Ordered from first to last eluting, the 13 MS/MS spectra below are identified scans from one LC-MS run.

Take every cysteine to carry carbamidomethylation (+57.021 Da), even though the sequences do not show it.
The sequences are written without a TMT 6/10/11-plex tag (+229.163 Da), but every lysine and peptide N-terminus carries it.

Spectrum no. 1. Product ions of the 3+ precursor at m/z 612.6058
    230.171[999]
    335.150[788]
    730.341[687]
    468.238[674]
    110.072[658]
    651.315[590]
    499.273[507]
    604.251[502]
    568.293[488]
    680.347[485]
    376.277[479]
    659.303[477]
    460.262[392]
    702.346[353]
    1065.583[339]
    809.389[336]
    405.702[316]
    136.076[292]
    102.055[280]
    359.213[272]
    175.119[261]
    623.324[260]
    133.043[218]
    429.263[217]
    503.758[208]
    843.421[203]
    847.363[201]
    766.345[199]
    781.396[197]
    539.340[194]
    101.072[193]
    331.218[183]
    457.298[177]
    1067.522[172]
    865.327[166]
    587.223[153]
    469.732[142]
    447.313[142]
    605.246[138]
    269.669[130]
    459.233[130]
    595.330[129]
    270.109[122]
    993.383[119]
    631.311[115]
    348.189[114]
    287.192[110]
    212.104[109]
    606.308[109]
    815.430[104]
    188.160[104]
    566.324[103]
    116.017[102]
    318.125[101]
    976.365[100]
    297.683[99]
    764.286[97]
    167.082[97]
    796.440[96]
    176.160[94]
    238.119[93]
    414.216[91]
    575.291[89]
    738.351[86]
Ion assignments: 175.119 = y1 | 335.150 = y2 | 604.251 = y5 | 764.286 = y6 | 865.327 = y7 | 993.383 = y8 | 287.192 = b1 | 499.273 = b3 | 659.303 = b4 | 730.341 = b5 | 843.421 = b6 | 318.125 = y2-NH3 | 587.223 = y5-NH3 | 976.365 = y8-NH3 | 631.311 = a4 | 702.346 = a5 | 815.430 = a6 | 270.109 = int PGD | 101.072 = immonium Q | 133.043 = immonium C(cam) | 230.171 = whole tag
Assignment: GPDCAIQTCPGDCR (secure)

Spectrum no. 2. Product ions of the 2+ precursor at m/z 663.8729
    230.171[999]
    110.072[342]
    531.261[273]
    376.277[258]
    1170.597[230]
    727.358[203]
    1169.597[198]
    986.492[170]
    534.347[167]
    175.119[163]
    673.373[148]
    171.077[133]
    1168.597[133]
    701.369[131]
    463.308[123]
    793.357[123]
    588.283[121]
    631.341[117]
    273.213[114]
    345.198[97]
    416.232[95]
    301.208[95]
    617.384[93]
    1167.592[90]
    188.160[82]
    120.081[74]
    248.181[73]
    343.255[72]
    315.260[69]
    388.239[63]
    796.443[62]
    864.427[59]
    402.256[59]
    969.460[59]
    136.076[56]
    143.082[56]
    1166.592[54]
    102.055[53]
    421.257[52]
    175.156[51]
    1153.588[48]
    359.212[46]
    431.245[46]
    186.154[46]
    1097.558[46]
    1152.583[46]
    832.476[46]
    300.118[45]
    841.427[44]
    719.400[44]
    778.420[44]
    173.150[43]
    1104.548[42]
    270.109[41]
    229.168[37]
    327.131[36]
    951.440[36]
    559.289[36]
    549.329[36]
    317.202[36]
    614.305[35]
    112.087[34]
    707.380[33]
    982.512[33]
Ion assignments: 376.277 = y1 | 463.308 = y2 | 707.380 = y4 | 778.420 = y5 | 301.208 = b1 | 402.256 = b2 | 549.329 = b3 | 864.427 = b6 | 273.213 = a1 | 102.055 = immonium E | 120.081 = immonium F | 230.171 = whole tag
Assignment: ATFAEDSK (probable)

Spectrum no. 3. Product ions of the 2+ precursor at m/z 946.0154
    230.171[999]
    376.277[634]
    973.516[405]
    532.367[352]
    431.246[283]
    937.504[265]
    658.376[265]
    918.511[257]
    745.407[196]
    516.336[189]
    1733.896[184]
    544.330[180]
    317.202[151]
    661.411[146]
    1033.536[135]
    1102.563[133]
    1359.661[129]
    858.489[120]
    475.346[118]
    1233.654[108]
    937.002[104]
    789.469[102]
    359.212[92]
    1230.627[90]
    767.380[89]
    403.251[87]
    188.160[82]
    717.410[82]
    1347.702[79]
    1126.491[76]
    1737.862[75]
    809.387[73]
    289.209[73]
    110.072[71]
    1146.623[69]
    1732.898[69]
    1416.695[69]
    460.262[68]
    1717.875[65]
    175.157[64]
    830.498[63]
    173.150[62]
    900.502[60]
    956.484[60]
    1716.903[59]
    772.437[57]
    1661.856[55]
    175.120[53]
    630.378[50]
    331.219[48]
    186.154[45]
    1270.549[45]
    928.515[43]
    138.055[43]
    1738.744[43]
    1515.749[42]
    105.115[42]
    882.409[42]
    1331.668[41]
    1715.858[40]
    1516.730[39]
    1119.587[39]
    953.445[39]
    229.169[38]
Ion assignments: 376.277 = y1 | 475.346 = y2 | 532.367 = y3 | 661.411 = y4 | 789.469 = y5 | 918.511 = y6 | 1033.536 = y7 | 1146.623 = y8 | 1233.654 = y9 | 1347.702 = y10 | 317.202 = b1 | 431.246 = b2 | 544.330 = b3 | 658.376 = b4 | 745.407 = b5 | 858.489 = b6 | 973.516 = b7 | 1102.563 = b8 | 1230.627 = b9 | 1359.661 = b10 | 1416.695 = b11 | 1515.749 = b12 | 772.437 = y5-NH3 | 900.502 = y6-H2O | 956.484 = b7-NH3 | 289.209 = a1 | 403.251 = a2 | 516.336 = a3 | 630.378 = a4 | 717.410 = a5 | 830.498 = a6 | 1331.668 = a10 | 937.002 = precursor-H2O++ | 937.504 = precursor-NH3++ | 230.171 = whole tag
Assignment: SNLNSLDEQEGVK (secure)

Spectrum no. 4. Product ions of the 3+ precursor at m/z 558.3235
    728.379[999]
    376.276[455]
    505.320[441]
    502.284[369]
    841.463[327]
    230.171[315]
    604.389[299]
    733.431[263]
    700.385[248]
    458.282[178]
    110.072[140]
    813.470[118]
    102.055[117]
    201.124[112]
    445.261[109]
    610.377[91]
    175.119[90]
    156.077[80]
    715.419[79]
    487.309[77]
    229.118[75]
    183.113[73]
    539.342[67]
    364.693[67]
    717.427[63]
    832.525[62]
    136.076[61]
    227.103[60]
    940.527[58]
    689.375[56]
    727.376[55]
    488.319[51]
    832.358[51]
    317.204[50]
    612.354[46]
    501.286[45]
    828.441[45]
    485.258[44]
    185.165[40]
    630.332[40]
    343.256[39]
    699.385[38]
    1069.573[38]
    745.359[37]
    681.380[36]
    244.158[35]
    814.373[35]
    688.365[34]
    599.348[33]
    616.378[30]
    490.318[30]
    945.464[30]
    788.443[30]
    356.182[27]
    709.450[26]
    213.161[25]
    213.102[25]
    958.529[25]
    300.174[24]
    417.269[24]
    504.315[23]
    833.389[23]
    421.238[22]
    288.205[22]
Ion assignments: 376.276 = y1 | 505.320 = y2 | 604.389 = y3 | 733.431 = y4 | 317.204 = b1 | 445.261 = b2 | 502.284 = b3 | 728.379 = b5 | 841.463 = b6 | 940.527 = b7 | 1069.573 = b8 | 487.309 = y2-H2O | 244.158 = y2-H2O++ | 715.419 = y4-H2O | 485.258 = b3-NH3 | 417.269 = a2 | 700.385 = a5 | 813.470 = a6 | 185.165 = int IV-CO | 201.124 = int VE-CO | 213.161 = int IV | 227.103 = int PE | 229.118 = int VE | 102.055 = immonium E | 230.171 = whole tag
Assignment: SQGPEIVEVEK (secure)

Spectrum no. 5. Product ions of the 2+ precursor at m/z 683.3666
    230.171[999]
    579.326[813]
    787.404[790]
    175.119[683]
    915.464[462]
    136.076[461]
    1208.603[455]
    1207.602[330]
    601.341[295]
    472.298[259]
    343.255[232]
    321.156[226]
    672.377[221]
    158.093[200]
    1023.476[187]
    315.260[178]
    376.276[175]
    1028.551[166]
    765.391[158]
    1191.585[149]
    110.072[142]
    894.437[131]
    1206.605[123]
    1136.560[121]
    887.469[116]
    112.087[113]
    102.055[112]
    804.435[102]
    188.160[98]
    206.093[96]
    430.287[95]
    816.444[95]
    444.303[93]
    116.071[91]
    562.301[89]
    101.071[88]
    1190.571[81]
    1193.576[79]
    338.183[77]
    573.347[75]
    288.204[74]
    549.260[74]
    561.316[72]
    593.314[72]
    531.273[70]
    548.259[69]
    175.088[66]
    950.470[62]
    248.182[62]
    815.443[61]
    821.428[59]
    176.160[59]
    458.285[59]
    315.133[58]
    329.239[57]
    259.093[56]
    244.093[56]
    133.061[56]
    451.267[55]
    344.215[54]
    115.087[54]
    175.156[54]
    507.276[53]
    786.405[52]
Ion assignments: 175.119 = y1 | 338.183 = y2 | 451.267 = y3 | 579.326 = y4 | 765.391 = y6 | 894.437 = y7 | 1023.476 = y8 | 343.255 = b1 | 472.298 = b2 | 601.341 = b3 | 672.377 = b4 | 787.404 = b5 | 915.464 = b6 | 1028.551 = b7 | 158.093 = y1-NH3 | 321.156 = y2-NH3 | 561.316 = y4-H2O | 562.301 = y4-NH3 | 315.260 = a1 | 444.303 = a2 | 573.347 = a3 | 887.469 = a6 | 244.093 = int DQ | 259.093 = int EE | 315.133 = int ADQ | 101.071 = immonium Q | 102.055 = immonium E | 112.087 = immonium R-NH3 | 136.076 = immonium Y | 230.171 = whole tag
Assignment: LEEADQLYR (secure)

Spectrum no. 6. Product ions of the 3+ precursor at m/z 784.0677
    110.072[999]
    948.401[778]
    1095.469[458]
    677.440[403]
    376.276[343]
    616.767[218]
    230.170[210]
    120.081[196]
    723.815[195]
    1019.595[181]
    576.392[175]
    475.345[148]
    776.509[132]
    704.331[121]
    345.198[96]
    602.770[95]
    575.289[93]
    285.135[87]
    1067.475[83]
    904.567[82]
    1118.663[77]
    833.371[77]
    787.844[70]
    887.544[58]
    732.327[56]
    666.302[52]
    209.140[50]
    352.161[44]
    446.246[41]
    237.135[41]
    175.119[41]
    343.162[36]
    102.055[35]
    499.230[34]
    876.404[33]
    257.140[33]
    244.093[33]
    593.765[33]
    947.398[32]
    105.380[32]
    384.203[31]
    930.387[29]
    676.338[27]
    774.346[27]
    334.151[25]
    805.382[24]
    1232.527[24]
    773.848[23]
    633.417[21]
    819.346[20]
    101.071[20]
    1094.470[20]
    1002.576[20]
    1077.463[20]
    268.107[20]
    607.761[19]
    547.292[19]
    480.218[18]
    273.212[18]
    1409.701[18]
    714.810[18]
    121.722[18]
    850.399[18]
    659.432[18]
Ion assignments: 376.276 = y1 | 475.345 = y2 | 576.392 = y3 | 677.440 = y4 | 776.509 = y5 | 904.567 = y6 | 1019.595 = y7 | 1118.663 = y8 | 345.198 = b1 | 446.246 = b2 | 575.289 = b3 | 704.331 = b4 | 833.371 = b5 | 948.401 = b6 | 1095.469 = b7 | 1232.527 = b8 | 616.767 = b8++ | 666.302 = b9++ | 723.815 = b10++ | 787.844 = b11++ | 659.432 = y4-H2O | 887.544 = y6-NH3 | 1002.576 = y7-NH3 | 930.387 = b6-H2O | 1077.463 = b7-H2O | 607.761 = b8-H2O++ | 714.810 = b10-H2O++ | 547.292 = a3 | 676.338 = a4 | 805.382 = a5 | 1067.475 = a7 | 209.140 = int HV-CO | 237.135 = int HV | 244.093 = int DQ | 257.140 = int FH-CO | 285.135 = int FH | 343.162 = int VDQ | 352.161 = int HVD | 384.203 = int FHV | 480.218 = int HVDQ | 499.230 = int DFHV | 101.071 = immonium Q | 102.055 = immonium E | 110.072 = immonium H | 120.081 = immonium F | 230.170 = whole tag
Assignment: DTEEEDFHVDQVTTVK (secure)

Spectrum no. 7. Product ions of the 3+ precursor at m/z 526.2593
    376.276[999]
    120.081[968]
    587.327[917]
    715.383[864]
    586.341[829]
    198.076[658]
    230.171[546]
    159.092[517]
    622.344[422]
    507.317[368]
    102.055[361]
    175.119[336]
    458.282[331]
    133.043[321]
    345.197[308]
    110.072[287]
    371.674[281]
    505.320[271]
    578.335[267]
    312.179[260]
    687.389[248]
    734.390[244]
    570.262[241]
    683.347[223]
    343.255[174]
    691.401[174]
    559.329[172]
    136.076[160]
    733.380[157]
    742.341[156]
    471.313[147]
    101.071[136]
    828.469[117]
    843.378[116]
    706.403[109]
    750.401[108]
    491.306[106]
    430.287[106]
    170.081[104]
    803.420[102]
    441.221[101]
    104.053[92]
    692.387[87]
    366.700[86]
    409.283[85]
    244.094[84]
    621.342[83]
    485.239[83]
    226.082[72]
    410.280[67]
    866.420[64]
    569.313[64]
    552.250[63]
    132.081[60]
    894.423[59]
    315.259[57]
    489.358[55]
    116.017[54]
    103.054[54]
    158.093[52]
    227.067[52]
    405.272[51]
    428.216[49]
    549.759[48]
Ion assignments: 175.119 = y1 | 312.179 = y2 | 441.221 = y3 | 570.262 = y4 | 683.347 = y5 | 843.378 = y6 | 345.197 = b1 | 458.282 = b2 | 587.327 = b3 | 734.390 = b4 | 894.423 = b5 | 158.093 = y1-NH3 | 552.250 = y4-H2O | 569.313 = b3-H2O | 430.287 = a2 | 559.329 = a3 | 706.403 = a4 | 102.055 = immonium E | 110.072 = immonium H | 120.081 = immonium F | 133.043 = immonium C(cam) | 230.171 = whole tag
Assignment: DLEFCLEEHR (secure)

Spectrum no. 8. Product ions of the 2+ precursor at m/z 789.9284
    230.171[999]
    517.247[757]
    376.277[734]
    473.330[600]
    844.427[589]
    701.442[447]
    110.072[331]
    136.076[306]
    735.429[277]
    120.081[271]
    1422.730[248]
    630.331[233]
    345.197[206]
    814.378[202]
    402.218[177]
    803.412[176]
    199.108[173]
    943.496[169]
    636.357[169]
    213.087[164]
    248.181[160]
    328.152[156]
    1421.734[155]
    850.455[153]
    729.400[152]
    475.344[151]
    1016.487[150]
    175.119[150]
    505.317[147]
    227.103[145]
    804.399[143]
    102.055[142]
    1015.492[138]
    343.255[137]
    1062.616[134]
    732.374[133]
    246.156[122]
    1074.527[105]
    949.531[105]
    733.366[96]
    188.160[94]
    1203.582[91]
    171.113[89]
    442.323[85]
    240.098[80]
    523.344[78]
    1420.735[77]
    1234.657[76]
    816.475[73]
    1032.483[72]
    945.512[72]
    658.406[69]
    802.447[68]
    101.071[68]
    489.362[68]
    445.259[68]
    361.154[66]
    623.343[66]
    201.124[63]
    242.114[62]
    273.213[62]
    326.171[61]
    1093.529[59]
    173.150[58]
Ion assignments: 376.277 = y1 | 505.317 = y2 | 636.357 = y3 | 735.429 = y4 | 850.455 = y5 | 949.531 = y6 | 1062.616 = y7 | 1234.657 = y9 | 345.197 = b1 | 402.218 = b2 | 517.247 = b3 | 630.331 = b4 | 729.400 = b5 | 844.427 = b6 | 943.496 = b7 | 1074.527 = b8 | 1203.582 = b9 | 102.055 = immonium E | 230.171 = whole tag
Assignment: DGDIVDVMEK (secure)

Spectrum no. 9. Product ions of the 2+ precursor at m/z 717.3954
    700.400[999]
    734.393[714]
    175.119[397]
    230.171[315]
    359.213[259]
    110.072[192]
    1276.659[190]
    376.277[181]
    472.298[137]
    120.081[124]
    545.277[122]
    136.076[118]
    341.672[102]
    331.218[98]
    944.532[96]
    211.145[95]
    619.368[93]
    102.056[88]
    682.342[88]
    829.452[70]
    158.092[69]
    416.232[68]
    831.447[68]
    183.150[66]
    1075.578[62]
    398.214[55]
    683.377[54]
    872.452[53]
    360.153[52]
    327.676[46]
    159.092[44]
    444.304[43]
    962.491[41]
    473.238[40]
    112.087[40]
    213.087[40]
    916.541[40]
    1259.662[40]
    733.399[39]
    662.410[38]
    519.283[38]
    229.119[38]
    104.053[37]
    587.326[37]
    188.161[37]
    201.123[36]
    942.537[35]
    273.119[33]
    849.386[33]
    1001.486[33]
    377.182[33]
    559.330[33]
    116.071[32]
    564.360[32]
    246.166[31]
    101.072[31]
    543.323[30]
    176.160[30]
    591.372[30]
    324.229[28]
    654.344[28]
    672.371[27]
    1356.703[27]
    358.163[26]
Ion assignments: 175.119 = y1 | 377.182 = y3 | 700.400 = y6 | 962.491 = y8 | 1075.578 = y9 | 359.213 = b1 | 472.298 = b2 | 619.368 = b3 | 734.393 = b4 | 831.447 = b5 | 944.532 = b6 | 158.092 = y1-NH3 | 273.119 = y2-NH3 | 360.153 = y3-NH3 | 473.238 = y4-NH3 | 683.377 = y6-NH3 | 331.218 = a1 | 444.304 = a2 | 591.372 = a3 | 916.541 = a6 | 183.150 = int PI-CO | 201.123 = int IS | 211.145 = int PI | 213.087 = int DP | 324.229 = int PII | 102.056 = immonium E | 112.087 = immonium R-NH3 | 120.081 = immonium F | 230.171 = whole tag
Assignment: ELFDPIISDR (secure)

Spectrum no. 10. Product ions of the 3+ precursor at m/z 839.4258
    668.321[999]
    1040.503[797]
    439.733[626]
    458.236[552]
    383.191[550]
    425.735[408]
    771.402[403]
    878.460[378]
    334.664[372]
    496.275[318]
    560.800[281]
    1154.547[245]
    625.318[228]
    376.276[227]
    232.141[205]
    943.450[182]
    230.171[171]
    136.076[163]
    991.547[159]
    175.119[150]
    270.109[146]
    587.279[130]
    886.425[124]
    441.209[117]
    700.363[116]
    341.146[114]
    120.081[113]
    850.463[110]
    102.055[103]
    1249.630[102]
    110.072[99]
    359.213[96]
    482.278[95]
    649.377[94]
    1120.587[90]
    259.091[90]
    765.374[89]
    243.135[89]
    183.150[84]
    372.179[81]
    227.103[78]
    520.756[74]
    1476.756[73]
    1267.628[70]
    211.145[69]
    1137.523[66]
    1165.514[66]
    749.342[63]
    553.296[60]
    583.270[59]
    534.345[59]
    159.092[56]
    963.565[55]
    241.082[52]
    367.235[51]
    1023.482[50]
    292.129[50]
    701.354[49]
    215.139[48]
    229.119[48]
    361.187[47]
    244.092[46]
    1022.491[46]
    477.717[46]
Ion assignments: 175.119 = y1 | 232.141 = y2 | 361.187 = y3 | 458.236 = y4 | 587.279 = y5 | 700.363 = y6 | 771.402 = y7 | 886.425 = y8 | 943.450 = y9 | 1040.503 = y10 | 520.756 = y10++ | 1154.547 = y11 | 1267.628 = y12 | 359.213 = b1 | 496.275 = b2 | 553.296 = b3 | 668.321 = b4 | 334.664 = b4++ | 765.374 = b5 | 383.191 = b5++ | 878.460 = b6 | 439.733 = b6++ | 991.547 = b7 | 1120.587 = b8 | 560.800 = b8++ | 1249.630 = b9 | 625.318 = b9++ | 1476.756 = b11 | 441.209 = y4-NH3 | 1022.491 = y10-H2O | 1023.482 = y10-NH3 | 1137.523 = y11-NH3 | 850.463 = a6 | 183.150 = int PL-CO | 211.145 = int PL | 215.139 = int IE-CO | 227.103 = int EP | 241.082 = int EE-H2O | 243.135 = int IE | 244.092 = int GDA | 259.091 = int EE | 270.109 = int GDP | 341.146 = int PGDA | 372.179 = int IEE | 583.270 = int PGDALE | 102.055 = immonium E | 110.072 = immonium H | 230.171 = whole tag
Assignment: EHGDPLIEELNPGDALEPEGR (secure)

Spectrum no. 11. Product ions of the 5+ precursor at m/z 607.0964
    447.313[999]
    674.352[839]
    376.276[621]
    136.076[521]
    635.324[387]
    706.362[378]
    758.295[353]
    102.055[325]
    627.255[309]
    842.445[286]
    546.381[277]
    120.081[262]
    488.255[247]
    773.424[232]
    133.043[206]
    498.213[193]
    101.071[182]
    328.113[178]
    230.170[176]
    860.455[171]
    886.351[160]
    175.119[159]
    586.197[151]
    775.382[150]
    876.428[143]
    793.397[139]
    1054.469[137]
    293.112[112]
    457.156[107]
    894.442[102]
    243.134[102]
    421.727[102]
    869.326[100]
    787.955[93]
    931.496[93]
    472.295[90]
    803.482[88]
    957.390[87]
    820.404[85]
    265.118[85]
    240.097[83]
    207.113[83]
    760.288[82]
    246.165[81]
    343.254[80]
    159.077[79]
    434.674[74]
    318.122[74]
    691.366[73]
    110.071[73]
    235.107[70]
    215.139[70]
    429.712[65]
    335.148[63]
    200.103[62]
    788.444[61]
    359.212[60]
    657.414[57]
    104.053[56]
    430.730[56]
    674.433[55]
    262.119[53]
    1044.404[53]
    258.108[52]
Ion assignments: 376.276 = y1 | 447.313 = y2 | 546.381 = y3 | 674.433 = y4 | 803.482 = y5 | 359.212 = b1 | 488.255 = b2 | 635.324 = b3 | 706.362 = b4 | 793.397 = b5 | 894.442 = b6 | 1054.469 = b7 | 657.414 = y4-NH3 | 775.382 = b5-H2O | 876.428 = b6-H2O | 159.077 = int AS | 207.113 = int AY-CO | 215.139 = int EI-CO | 235.107 = int AY | 240.097 = int EQ-H2O | 243.134 = int EI | 258.108 = int EQ | 265.118 = int YE-CO | 293.112 = int YE | 328.113 = int PDD | 457.156 = int PDDE | 586.197 = int PDDEE | 101.071 = immonium Q | 102.055 = immonium E | 120.081 = immonium F | 133.043 = immonium C(cam) | 136.076 = immonium Y | 230.170 = whole tag
Assignment: EEFASTCPDDEEIELAYEQVAK (secure)
Another precursor seems to contribute: LESDVSAQMEYCR, 3+, precursor 606.28. Ions: 175.119 = y1 | 335.148 = y2 | 472.295 = b2 | 498.213 = y3 | 627.255 = y4 | 674.352 = b4 | 758.295 = y5 | 773.424 = b5 | 860.455 = b6 | 886.351 = y6 | 931.496 = b7 | 957.390 = y7

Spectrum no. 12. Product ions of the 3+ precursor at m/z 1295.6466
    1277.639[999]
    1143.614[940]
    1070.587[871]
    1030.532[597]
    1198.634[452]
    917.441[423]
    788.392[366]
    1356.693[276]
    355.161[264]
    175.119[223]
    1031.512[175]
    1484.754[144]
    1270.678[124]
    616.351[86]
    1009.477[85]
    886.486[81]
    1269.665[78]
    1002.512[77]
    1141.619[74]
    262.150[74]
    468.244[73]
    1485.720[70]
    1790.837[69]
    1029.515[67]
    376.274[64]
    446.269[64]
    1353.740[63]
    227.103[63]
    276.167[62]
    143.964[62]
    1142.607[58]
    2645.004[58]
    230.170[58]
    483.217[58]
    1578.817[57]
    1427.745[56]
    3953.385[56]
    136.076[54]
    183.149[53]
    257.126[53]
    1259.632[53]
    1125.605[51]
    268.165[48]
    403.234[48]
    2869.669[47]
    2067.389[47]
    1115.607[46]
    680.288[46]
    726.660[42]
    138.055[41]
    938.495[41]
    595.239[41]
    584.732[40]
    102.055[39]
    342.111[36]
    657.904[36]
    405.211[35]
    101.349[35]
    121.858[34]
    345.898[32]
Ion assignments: 175.119 = y1 | 262.150 = y2 | 446.269 = y4 | 886.486 = y8 | 1070.587 = y10 | 1141.619 = y11 | 1198.634 = y12 | 1269.665 = y13 | 1356.693 = y14 | 1427.745 = y15 | 1484.754 = y16 | 616.351 = b4 | 788.392 = b6 | 917.441 = b7 | 1030.532 = b8 | 1143.614 = b9 | 1353.740 = b11 | 1125.605 = b9-H2O | 1115.607 = a9 | 227.103 = int EP | 257.126 = int QQ | 268.165 = int PLG | 355.161 = int PEQ | 483.217 = int PEQQ | 102.055 = immonium E | 136.076 = immonium Y | 230.170 = whole tag
Assignment: EGSLGDELLPLGYSEPEQQEGASAGAPSPTLELASR (probable)

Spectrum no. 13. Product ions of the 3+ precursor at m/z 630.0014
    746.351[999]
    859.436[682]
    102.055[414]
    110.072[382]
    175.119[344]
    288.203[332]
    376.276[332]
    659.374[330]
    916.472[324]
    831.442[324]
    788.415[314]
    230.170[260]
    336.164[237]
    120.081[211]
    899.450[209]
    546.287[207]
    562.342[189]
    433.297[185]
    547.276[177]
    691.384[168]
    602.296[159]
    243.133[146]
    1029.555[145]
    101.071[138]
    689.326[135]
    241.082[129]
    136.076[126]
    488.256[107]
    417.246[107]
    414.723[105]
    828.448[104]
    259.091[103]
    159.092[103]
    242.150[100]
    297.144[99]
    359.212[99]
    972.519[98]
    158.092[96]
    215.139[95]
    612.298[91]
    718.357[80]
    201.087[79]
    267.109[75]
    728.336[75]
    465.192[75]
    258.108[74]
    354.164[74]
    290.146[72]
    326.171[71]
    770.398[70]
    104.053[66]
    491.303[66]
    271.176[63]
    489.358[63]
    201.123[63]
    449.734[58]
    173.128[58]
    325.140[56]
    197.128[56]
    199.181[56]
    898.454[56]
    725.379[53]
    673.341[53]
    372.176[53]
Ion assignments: 175.119 = y1 | 288.203 = y2 | 417.246 = y3 | 546.287 = y4 | 659.374 = y5 | 788.415 = y6 | 916.472 = y7 | 1029.555 = y8 | 359.212 = b1 | 488.256 = b2 | 602.296 = b3 | 689.326 = b4 | 746.351 = b5 | 859.436 = b6 | 972.519 = b7 | 158.092 = y1-NH3 | 271.176 = y2-NH3 | 770.398 = y6-H2O | 898.454 = y7-H2O | 899.450 = y7-NH3 | 449.734 = y7-H2O++ | 728.336 = b5-H2O | 718.357 = a5 | 831.442 = a6 | 215.139 = int EL-CO | 241.082 = int EE-H2O | 242.150 = int LQ | 243.133 = int EL | 258.108 = int QE | 259.091 = int EE | 354.164 = int ELE-H2O | 372.176 = int ELE | 101.071 = immonium Q | 102.055 = immonium E | 230.170 = whole tag
Assignment: EENSGLLQELEELR (secure)

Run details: Source species: Homo sapiens. Quantitative proteomics comparing synovial tissue from rheumatoid arthritis and osteoarthritis patients undergoing joint replacement. Patient samples were pooled into three groups per disease, TMT-labelled, combined into one multiplex and fractionated by high pH reversed phase; each run is one fraction of the mixed sample. Sample details: run type: fraction series; material: synovial tissue; mixed groups: rheumatoid arthritis pools and osteoarthritis pools; extract: high pH reversed-phase peptide fraction. The proteins had been digested by trypsin. For these measurements the instrument was Q Exactive and fragmentation was done by HCD.